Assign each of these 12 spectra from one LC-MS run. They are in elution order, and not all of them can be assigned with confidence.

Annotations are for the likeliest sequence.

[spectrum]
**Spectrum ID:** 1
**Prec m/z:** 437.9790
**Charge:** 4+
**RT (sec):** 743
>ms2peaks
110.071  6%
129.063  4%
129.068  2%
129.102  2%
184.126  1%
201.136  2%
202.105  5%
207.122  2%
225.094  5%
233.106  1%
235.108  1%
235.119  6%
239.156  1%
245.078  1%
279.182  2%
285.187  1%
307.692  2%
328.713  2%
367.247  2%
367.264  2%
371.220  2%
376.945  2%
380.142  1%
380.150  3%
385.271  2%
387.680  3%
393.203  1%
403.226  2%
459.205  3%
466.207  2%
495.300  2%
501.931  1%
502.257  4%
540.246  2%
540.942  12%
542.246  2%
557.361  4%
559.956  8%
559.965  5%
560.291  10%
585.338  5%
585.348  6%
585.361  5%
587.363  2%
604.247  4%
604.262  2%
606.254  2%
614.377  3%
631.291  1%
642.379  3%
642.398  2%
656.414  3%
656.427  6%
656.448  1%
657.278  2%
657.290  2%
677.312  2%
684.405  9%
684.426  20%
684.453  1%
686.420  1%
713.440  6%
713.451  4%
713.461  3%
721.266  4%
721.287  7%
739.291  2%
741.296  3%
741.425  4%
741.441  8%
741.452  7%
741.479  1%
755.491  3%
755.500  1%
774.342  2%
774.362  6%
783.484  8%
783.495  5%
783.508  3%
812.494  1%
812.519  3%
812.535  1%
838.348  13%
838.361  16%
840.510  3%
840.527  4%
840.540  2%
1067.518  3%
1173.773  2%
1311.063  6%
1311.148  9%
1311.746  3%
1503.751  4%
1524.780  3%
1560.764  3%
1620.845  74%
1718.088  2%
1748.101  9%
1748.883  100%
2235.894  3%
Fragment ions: 110.071 [Imm-H], 129.068 [b2], 233.106 [y2], 239.156 [b5-18^2+], 367.247 [internal PIR], 380.150 [y3], 459.205 [internal PHSH], 495.300 [b5], 540.246 [y5-64], 540.942 [y14^3+], 559.956 [y15^3+], 560.291 [y15^3+ 13C], 585.348 [internal PIRAF], 604.247 [y5], 606.254 [internal PHSHM[+15.9949]], 684.426 [internal PIRAFV], 721.266 [internal PHSHM[+15.9949]D], 741.296 [y6], 774.362 [y7-64], 812.494 [b8], 838.348 [y7], 1620.845 [y14], 1748.883 [precursor]
Best hit: AGPIRAFVVPHSHM[+15.9949]DV (0.99)
Precursor mass error: +2.3 ppm; Bond coverage: 9 of 15; Protein match: Epididymis-specific alpha-mannosidase (MAN2B2, Q9Y2E5); Organism: Homo sapiens

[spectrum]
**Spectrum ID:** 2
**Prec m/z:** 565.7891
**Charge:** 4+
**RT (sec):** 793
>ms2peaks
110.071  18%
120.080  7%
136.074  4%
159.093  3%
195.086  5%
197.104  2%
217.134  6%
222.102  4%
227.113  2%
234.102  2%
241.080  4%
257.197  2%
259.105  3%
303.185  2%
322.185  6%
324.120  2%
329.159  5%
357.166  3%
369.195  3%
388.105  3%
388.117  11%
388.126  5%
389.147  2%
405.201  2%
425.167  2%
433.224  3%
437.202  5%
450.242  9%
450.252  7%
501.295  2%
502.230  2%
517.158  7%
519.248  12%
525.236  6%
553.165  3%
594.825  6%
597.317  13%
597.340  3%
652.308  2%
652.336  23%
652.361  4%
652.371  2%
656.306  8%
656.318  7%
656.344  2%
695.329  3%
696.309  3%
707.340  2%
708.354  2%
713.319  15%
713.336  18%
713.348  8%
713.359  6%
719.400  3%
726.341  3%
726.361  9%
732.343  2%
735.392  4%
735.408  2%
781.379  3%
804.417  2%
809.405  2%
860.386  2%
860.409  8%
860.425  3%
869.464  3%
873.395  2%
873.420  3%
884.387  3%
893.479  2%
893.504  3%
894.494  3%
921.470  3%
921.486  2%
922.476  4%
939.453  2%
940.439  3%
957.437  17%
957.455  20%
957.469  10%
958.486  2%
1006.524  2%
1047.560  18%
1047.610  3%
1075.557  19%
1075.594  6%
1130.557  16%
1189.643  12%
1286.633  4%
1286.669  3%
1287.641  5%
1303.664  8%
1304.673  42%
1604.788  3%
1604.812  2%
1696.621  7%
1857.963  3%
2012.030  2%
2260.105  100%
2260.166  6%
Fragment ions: 110.071 [Imm-H], 120.080 [Imm-F], 159.093 [Imm-W], 329.159 [b3], 357.166 [y6^2+], 502.230 [y4-17], 519.248 [y4], 594.825 [b10^2+], 652.336 [b11^2+], 656.306 [y5], 695.329 [y6-18], 696.309 [y6-17], 713.336 [y6], 735.392 [b7-17], 781.379 [y13-18^2+], 860.409 [y7], 921.470 [b8-17], 939.453 [y8-18], 940.439 [y8-17], 957.455 [y8], 957.469 [y16-18^2+], 1047.560 [a9], 1075.557 [b9], 1130.557 [precursor^2+], 1286.633 [b11-17], 1287.641 [b11-17 13C], 1303.664 [b11], 1604.812 [b14], 2260.105 [precursor]
Best hit: DGRPRVAWHIDPFGHSREQ (0.90)
Precursor mass error: +10.0 ppm; Bond coverage: 8 of 18; Protein match: Lysosomal alpha-mannosidase (MAN2B1, O00754); Organism: Homo sapiens

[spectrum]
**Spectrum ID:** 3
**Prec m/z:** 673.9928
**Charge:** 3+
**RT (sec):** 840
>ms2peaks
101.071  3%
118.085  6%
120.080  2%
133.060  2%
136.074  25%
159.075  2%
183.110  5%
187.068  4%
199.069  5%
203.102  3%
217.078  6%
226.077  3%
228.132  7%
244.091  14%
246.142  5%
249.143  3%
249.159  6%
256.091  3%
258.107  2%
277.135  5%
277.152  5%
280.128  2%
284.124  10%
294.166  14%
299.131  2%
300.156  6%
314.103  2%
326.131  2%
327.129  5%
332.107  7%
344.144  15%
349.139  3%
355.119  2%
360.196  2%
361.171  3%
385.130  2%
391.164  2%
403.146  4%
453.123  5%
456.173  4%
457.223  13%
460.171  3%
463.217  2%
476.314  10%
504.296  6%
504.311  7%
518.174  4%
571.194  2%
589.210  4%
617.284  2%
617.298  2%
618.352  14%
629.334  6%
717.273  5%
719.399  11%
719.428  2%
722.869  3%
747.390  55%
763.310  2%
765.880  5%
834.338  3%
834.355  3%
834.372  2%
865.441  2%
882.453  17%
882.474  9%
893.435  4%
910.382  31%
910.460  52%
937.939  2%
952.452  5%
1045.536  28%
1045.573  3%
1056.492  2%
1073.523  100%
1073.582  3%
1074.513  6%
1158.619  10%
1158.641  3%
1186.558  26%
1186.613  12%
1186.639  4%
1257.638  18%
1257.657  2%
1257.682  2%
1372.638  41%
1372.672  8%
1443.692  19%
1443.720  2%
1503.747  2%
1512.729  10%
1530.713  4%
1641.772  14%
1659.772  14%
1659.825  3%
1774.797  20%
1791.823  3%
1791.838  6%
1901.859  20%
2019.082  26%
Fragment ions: 101.071 [Imm-Q], 118.085 [y1], 136.074 [Imm-Y], 159.075 [internal AS], 187.068 [internal AD], 199.069 [internal SE-18], 217.078 [internal SE], 228.132 [y2-18], 244.091 [internal NE], 246.142 [y2], 249.159 [internal YI-28], 258.107 [internal ADA], 277.135 [b2-17], 277.152 [internal YI], 294.166 [b2], 300.156 [internal IAD], 314.103 [internal SED-18], 327.129 [internal YY], 332.107 [internal SED], 344.144 [y3-17], 361.171 [y3], 403.146 [internal DASE], 456.173 [internal EYY], 460.171 [internal SEDQ], 463.217 [internal YIAD], 476.314 [a4], 504.311 [b4], 617.298 [internal PINEY], 618.352 [b5], 629.334 [b10^2+], 719.399 [a6], 747.390 [b6], 763.310 [y7], 765.880 [b13^2+], 834.355 [y8], 882.453 [a7], 893.435 [b7-17], 910.460 [b7], 1045.536 [a8], 1056.492 [b8-17], 1073.523 [b8], 1074.513 [b8 13C], 1158.619 [a9], 1186.613 [b9], 1257.638 [b10], 1372.672 [b11], 1443.692 [b12], 1512.729 [b13-18], 1530.713 [b13], 1641.772 [b14-18], 1659.772 [b14], 1774.797 [b15]
Best hit: RHPINEYYIADASEDQV (0.99)
Precursor mass error: +11.5 ppm; Bond coverage: 14 of 16; Protein match: Sortilin-related receptor (SORL1, Q92673); Organism: Homo sapiens

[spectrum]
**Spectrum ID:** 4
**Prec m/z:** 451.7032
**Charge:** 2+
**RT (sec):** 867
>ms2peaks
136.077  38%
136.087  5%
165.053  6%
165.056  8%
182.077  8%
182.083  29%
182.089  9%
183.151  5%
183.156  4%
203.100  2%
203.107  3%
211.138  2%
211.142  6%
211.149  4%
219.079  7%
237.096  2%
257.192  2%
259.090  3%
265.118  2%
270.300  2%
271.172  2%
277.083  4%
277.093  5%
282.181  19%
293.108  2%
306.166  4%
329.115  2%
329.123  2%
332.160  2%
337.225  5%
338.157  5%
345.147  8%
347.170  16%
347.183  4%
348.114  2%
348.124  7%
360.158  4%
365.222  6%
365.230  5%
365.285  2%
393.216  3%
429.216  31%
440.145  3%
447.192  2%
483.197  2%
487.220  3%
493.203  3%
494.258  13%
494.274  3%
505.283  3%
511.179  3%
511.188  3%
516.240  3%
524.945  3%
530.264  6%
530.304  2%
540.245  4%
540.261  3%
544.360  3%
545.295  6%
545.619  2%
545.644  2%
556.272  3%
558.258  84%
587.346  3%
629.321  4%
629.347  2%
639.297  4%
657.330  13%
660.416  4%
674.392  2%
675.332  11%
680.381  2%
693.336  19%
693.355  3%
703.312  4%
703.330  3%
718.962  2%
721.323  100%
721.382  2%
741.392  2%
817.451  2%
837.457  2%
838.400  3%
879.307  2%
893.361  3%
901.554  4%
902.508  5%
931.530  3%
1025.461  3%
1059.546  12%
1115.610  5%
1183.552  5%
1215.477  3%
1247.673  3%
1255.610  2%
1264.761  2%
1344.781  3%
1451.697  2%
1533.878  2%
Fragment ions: 136.077 [Imm-Y], 182.083 [y1], 183.151 [a2], 211.142 [b2], 219.079 [internal AM[+15.9949]], 265.118 [internal EY-28], 277.083 [internal M[+15.9949]E], 282.181 [b3], 293.108 [internal EY], 332.160 [internal IAM[+15.9949]], 345.147 [y2], 348.124 [internal AM[+15.9949]E], 365.222 [b4-64], 429.216 [b4], 440.145 [internal M[+15.9949]EY], 494.258 [b5-64], 511.188 [internal AM[+15.9949]EY], 530.264 [a5], 540.245 [b5-18], 558.258 [b5], 657.330 [b6-64], 693.336 [a6], 703.312 [b6-18], 721.323 [b6]
Best hit: PIAM[+15.9949]EYY (0.80)

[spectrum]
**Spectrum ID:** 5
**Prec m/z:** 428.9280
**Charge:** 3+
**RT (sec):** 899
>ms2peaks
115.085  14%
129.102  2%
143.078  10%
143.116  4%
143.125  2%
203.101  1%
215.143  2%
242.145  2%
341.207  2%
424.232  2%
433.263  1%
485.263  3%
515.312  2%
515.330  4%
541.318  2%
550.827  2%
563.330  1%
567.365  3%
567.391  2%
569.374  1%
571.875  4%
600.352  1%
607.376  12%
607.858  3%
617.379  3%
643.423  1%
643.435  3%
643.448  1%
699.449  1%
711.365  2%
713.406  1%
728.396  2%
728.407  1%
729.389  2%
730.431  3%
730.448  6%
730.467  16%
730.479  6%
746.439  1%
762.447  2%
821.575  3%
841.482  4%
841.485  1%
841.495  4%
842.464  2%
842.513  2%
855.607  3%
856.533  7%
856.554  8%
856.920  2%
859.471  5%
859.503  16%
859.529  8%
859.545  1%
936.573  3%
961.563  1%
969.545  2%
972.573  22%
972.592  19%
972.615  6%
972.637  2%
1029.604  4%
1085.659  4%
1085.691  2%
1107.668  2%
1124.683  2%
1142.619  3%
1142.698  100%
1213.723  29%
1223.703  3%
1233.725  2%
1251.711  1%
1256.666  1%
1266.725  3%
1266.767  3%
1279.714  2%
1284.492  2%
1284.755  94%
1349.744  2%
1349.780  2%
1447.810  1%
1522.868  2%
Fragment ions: 115.085 [a2], 143.078 [b2], 242.145 [internal AGI], 515.330 [y4], 563.330 [y10-17^2+], 607.376 [y11^2+], 643.423 [y5], 713.406 [y6-17], 730.448 [y6], 841.485 [y7-18], 842.464 [y7-17], 859.503 [y7], 972.592 [y8], 1085.659 [y9], 1124.683 [y10-18], 1142.698 [y10], 1213.723 [y11], 1284.755 [precursor]
Best hit: AAGILESKRLNL (0.99)
Precursor mass error: +4.7 ppm; Bond coverage: 8 of 11; Protein match: Solute carrier family 15 member 4 (SLC15A4, Q8N697); Organism: Homo sapiens

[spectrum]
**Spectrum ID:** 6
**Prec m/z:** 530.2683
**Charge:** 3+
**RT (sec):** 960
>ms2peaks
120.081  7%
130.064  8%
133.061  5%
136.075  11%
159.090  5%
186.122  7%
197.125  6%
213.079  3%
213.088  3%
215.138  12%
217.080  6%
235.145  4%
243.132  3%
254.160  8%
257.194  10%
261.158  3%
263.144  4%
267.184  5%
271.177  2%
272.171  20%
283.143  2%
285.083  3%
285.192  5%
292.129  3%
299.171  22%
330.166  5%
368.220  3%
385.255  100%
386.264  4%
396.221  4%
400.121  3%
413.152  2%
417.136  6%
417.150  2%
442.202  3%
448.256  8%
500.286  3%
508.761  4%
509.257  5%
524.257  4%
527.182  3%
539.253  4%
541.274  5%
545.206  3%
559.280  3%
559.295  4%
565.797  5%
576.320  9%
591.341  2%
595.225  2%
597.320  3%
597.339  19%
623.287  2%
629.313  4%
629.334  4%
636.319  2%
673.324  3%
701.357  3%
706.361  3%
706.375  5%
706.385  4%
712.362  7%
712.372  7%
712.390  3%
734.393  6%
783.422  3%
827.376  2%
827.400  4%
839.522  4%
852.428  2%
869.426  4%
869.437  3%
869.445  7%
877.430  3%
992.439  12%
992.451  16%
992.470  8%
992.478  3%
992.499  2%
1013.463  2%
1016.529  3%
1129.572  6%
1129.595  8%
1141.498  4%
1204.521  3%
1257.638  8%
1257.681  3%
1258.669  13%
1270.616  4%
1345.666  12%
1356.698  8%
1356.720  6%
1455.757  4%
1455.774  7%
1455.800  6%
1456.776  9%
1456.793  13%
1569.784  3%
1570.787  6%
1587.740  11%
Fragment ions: 136.075 [Imm-Y], 159.090 [Imm-W], 186.122 [b2], 257.194 [a3], 267.184 [b3-18], 271.177 [y2-17], 285.192 [b3], 299.171 [y5^2+], 368.220 [y3-17], 385.255 [y3], 386.264 [y3 13C], 417.136 [internal WDD], 448.256 [b4], 500.286 [y4], 524.257 [precursor-18^3+], 545.206 [internal QWDD], 559.280 [b5-17], 576.320 [b5], 597.339 [y5], 712.362 [y6], 827.400 [y7], 877.430 [b7], 992.451 [b8], 1013.463 [y8], 1141.498 [y9], 1204.521 [b10]
Best hit: GKVYQWDDPDPRL (0.99)
Precursor mass error: +9.4 ppm; Bond coverage: 9 of 12; Protein match: Fatty acid synthase (FASN, P49327); Organism: Homo sapiens

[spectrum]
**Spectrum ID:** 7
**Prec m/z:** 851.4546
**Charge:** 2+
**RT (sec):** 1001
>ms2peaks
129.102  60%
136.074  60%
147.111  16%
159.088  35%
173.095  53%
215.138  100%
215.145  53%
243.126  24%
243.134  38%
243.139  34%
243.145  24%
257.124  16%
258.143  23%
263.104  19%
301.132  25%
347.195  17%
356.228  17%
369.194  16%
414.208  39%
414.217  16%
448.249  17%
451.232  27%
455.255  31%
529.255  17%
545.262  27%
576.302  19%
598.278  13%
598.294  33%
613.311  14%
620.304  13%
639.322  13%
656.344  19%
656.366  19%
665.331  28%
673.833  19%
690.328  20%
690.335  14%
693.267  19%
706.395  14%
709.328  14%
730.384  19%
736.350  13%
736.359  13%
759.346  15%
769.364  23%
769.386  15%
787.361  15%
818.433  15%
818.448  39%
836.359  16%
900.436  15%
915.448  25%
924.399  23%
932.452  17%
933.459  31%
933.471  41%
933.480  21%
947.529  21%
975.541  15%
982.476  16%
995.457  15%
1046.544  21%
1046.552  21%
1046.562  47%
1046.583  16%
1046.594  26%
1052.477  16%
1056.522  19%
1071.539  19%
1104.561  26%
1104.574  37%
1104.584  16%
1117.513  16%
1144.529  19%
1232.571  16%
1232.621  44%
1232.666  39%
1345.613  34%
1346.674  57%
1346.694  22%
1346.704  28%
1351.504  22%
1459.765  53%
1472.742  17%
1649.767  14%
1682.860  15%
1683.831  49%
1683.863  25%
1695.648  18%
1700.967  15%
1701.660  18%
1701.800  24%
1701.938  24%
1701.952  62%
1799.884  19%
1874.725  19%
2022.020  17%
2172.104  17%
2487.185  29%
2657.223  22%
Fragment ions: 129.102 [y1-18], 147.111 [y1], 215.138 [a2], 243.134 [b2], 258.143 [y2-18], 347.195 [y3], 356.228 [b3], 414.217 [internal INW], 448.249 [y4], 576.302 [y5], 639.322 [b5-17], 656.344 [b5], 665.331 [y11-17^2+], 673.833 [y11^2+], 690.335 [y6], 730.384 [y12^2+], 769.386 [b13-18^2+], 818.433 [y7], 915.448 [y8-18], 933.459 [y8], 1046.544 [y9], 1232.621 [y10], 1346.674 [y11], 1459.765 [y12]
Best hit: EIINWLDKNQTAEK (0.98)
Precursor mass error: +12.5 ppm; Bond coverage: 11 of 13; Protein match: Heat shock cognate 71 kDa protein (HSPA8, P11142); Organism: Homo sapiens

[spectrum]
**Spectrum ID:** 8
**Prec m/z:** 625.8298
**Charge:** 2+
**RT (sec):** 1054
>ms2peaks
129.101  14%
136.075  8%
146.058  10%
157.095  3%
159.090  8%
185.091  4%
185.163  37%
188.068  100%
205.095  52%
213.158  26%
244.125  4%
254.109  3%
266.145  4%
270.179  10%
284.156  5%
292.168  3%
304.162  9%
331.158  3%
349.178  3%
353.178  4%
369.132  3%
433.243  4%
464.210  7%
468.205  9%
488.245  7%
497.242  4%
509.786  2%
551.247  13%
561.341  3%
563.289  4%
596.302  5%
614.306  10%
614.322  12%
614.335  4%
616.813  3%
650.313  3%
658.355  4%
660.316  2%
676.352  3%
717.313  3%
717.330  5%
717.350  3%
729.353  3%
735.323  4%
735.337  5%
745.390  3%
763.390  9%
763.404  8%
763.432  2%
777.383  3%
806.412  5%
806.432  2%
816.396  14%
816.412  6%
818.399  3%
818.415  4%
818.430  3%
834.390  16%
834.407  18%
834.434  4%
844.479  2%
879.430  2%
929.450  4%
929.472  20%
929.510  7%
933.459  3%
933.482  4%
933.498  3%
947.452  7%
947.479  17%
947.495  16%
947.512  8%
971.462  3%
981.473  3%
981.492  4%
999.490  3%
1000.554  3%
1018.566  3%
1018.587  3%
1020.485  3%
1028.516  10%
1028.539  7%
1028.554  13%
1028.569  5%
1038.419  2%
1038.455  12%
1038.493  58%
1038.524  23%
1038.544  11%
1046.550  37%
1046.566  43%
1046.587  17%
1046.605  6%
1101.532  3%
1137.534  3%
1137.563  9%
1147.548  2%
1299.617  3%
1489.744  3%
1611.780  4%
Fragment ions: 136.075 [Imm-Y], 159.090 [Imm-W], 185.163 [a2], 205.095 [y1], 213.158 [b2], 266.145 [internal PSV-18], 270.179 [b3], 284.156 [internal PSV], 304.162 [y2], 331.158 [internal KDS], 433.243 [b4], 464.210 [internal GYKD], 488.245 [y4], 561.341 [b5], 616.813 [precursor-18^2+], 658.355 [b6-18], 676.352 [b6], 745.390 [b7-18], 763.404 [b7], 818.399 [y7], 929.472 [b9-18], 947.479 [b9], 981.473 [y8], 1018.566 [a10], 1020.485 [y9-18], 1028.539 [b10-18], 1038.493 [y9], 1046.550 [b10], 1137.563 [y10]
Best hit: IVGYKDSPSVW (0.99)
Precursor mass error: +8.6 ppm; Bond coverage: 9 of 10; Protein match: Profilin-1 (PFN1, P07737); Organism: Homo sapiens

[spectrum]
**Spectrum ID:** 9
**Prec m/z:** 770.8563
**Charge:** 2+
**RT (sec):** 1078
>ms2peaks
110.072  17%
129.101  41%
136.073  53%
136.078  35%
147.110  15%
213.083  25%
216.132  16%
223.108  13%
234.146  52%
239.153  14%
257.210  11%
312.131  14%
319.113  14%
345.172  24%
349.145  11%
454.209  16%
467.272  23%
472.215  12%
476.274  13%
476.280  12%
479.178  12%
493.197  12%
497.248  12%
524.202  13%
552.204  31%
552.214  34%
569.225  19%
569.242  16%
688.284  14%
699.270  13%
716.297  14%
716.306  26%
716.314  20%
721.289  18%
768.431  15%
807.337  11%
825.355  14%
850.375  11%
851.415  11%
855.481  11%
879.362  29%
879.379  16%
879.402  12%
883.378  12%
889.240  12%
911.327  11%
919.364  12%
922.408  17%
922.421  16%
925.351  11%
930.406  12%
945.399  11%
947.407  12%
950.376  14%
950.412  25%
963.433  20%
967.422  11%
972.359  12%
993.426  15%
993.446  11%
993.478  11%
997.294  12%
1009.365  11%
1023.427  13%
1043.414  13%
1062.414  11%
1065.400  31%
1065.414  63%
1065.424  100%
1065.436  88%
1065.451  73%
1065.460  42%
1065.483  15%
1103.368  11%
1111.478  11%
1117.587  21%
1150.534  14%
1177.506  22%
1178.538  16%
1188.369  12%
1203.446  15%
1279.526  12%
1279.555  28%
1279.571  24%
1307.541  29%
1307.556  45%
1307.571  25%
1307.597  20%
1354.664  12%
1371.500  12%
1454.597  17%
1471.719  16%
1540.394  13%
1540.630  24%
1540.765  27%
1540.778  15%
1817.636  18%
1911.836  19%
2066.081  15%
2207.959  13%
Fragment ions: 129.101 [y1-18], 136.078 [Imm-Y], 147.110 [y1], 213.083 [a2], 216.132 [y2-18], 234.146 [y2], 345.172 [y3-18], 454.209 [b4], 476.274 [y4], 524.202 [b9-18^2+], 552.204 [b5-17], 569.225 [b5], 699.270 [b6-17], 716.297 [b6], 879.362 [b7], 922.408 [a8], 950.412 [b8], 1065.424 [b9], 1150.534 [a10], 1178.538 [b10], 1279.555 [a11], 1307.556 [b11]
Best hit: [-17.0265]-QEGRDFYADLESK (0.99)
Precursor mass error: +9.0 ppm; Bond coverage: 9 of 12; Protein match: Tyrosine-protein phosphatase non-receptor type 23 (PTPN23, Q9H3S7); Organism: Homo sapiens

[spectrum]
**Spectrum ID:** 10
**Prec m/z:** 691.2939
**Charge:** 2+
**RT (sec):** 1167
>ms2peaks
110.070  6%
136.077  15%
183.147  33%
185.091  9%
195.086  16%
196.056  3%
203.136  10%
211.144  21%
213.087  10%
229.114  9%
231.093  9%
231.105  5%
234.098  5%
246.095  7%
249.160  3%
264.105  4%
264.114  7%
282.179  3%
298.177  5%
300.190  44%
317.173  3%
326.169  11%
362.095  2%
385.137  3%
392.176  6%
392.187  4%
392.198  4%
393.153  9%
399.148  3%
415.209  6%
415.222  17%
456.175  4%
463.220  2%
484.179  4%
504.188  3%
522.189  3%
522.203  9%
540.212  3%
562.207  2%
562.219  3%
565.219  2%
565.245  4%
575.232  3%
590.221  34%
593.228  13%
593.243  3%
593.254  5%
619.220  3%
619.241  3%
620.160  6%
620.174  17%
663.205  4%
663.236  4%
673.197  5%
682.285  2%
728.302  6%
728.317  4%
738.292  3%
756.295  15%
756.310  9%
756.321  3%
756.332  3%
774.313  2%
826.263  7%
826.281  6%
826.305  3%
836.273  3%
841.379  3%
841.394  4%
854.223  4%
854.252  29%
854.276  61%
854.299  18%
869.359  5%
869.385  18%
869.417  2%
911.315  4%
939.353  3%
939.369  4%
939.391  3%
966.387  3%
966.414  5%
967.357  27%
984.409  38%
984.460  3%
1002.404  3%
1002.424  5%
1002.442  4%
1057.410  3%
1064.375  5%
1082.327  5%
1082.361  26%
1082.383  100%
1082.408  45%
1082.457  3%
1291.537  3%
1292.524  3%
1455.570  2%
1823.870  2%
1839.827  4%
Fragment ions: 136.077 [Imm-Y], 203.136 [y2], 231.093 [a2], 282.179 [y3-18], 300.190 [y3], 326.169 [internal DPL], 415.222 [y4], 682.285 [precursor-18^2+], 841.379 [y7-18], 939.369 [a7], 967.357 [b7], 1064.375 [b8-18], 1082.383 [b8], 1292.524 [b10]
Best hit: EEYTWEEDPLA (0.90)
Precursor mass error: +0.8 ppm; Bond coverage: 4 of 10; Protein match: Kinesin-like protein KIF11 (KIF11, P52732); Organism: Homo sapiens

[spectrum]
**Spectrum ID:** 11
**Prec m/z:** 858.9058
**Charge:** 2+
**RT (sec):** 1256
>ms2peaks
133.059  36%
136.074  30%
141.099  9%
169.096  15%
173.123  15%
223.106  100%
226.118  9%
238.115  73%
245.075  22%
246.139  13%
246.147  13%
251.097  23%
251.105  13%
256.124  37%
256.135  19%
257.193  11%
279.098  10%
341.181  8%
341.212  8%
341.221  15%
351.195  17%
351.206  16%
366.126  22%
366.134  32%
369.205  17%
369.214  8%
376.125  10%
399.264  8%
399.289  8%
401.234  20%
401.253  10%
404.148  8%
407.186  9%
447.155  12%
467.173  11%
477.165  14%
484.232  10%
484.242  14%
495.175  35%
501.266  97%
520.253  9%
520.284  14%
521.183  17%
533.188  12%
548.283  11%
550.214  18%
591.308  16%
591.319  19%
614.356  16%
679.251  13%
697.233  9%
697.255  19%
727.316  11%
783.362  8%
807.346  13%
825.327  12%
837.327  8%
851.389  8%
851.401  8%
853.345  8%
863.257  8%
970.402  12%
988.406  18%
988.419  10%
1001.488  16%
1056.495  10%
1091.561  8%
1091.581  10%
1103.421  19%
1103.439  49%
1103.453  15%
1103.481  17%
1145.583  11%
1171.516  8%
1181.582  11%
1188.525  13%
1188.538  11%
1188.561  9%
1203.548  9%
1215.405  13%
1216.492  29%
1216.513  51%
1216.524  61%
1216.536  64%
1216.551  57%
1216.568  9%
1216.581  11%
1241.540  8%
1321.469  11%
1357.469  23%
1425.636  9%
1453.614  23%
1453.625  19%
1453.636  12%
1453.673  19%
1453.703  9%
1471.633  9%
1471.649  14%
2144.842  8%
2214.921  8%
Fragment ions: 133.059 [y1], 136.074 [Imm-Y], 223.106 [a2], 238.115 [internal PAS-18], 246.147 [y2], 251.105 [b2], 256.135 [internal PAS], 366.126 [b3], 369.214 [internal LPAS], 376.125 [internal DEM], 447.155 [internal DEMA], 467.173 [a4], 477.165 [b4-18], 484.242 [y5-17], 495.175 [b4], 501.266 [y5], 520.284 [internal KYDL], 614.356 [y6], 679.251 [b6-18], 697.255 [b6], 727.316 [b13-18^2+], 807.346 [b7-18], 825.327 [b7], 970.402 [b8-18], 988.406 [b8], 1091.581 [y10], 1103.439 [b9], 1188.525 [a10], 1216.524 [b10], 1453.625 [b13-18], 1471.633 [b13]
Best hit: SYDEMAKYDLPASIN (0.99)
Precursor mass error: +15.0 ppm; Bond coverage: 11 of 14; Protein match: Lysosomal acid lipase/cholesteryl ester hydrolase (LIPA, P38571); Organism: Homo sapiens

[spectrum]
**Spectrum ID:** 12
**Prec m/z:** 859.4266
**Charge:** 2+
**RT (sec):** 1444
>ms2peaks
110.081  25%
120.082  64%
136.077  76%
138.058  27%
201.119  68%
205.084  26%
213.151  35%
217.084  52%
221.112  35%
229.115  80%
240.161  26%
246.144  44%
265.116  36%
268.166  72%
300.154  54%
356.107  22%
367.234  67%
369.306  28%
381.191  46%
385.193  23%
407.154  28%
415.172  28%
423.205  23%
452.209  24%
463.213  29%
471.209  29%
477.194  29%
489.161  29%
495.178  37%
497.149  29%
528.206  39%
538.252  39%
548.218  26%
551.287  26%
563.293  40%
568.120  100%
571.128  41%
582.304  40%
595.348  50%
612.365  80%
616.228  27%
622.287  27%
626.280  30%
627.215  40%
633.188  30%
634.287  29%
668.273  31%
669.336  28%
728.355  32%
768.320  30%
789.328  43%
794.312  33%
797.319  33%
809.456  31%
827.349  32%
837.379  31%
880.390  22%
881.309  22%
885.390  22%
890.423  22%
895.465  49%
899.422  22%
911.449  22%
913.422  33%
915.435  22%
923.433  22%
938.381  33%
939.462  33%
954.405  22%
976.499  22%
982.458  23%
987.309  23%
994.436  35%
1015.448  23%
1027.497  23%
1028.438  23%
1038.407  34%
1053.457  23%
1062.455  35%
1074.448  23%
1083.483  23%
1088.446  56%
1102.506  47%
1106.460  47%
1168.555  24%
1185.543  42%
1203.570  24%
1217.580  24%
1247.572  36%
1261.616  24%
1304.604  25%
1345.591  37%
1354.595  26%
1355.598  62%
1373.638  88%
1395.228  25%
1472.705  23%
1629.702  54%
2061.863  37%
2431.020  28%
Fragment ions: 136.077 [Imm-Y], 201.119 [a2], 229.115 [b2], 246.144 [y2], 268.166 [internal PGI], 300.154 [b3], 367.234 [internal PGIV], 463.213 [b4], 595.348 [y6-17], 612.365 [y6], 794.312 [b7], 1088.446 [b10-18], 1106.460 [b10], 1168.555 [y11], 1355.598 [b13-18], 1373.638 [b13], 1472.705 [b14]
Best hit: DIAYSEDNPTPGIVIN (0.99)
Precursor mass error: +10.5 ppm; Bond coverage: 8 of 15; Protein match: Legumain (LGMN, Q99538); Organism: Homo sapiens

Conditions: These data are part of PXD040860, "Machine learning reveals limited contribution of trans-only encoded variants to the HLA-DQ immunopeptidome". The sample derives from Homo sapiens. Sample conditions: run type: fraction series; strain: IHW09061; material: HLA-homozygous B lymphoblastoid cells; medium: RPMI with 15% fetal bovine serum and sodium pyruvate; extract: HLA-DQ-bound peptides (SPVL3 antibody affinity eluate); fraction: RP-HPLC fraction 21. These peptides were analyzed without prior protease digestion. What were the spectra measured on? TripleTOF 5600.